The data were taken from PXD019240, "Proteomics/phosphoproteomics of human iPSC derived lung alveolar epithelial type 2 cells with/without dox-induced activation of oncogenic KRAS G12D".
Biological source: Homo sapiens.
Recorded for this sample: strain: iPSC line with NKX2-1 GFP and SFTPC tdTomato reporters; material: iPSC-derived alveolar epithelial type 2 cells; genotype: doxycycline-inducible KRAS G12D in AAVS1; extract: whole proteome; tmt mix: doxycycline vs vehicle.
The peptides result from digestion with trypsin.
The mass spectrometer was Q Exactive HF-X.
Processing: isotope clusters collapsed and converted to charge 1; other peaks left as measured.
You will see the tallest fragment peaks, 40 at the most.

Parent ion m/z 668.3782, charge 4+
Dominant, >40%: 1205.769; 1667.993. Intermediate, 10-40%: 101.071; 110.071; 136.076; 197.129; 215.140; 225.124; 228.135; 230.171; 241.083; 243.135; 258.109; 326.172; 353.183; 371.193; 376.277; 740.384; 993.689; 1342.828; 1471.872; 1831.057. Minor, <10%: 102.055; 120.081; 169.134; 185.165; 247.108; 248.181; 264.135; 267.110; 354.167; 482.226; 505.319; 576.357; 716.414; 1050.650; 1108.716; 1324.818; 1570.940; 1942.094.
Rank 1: ELQELVQYPVEHPDK(+229.16)FLK(+229.16) 99%
Formula: C119[13C]8H198N26[15N]2O34; Theoretical neutral mass: 2669.4834 Da; Precursor mass error: +0.1 ppm; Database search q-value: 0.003; Protein: Transitional endoplasmic reticulum ATPase (VCP, P55072); Measured neutral mass: 2669.484 Da; Order not fixed by the main ion series: E1-L2, E4-Q7, K15-L17
Matched peaks: 101.071 imm Q, 102.055 a1, 110.071 imm H, 120.081 imm F, 136.076 imm Y, 169.134 int(PV-CO), 197.129 int(PV), 215.140 a2, 225.124 b2-H2O, 228.135 int(VQ), 230.171 cleaved tag, 243.135 b2, 258.109 int(QE), 267.110 int(EH), 326.172 int(PVE), 353.183 b3-H2O, 354.167 b3-NH3, 371.193 b3, 376.277 y1, 482.226 b4-H2O, 993.689 y4, 1108.716 y5, 1205.769 y6, 1324.818 y7-H2O, 1342.828 y7, 1471.872 y8, 1570.940 y9, 1667.993 y10, 1831.057 y11, 1942.094 y12-NH3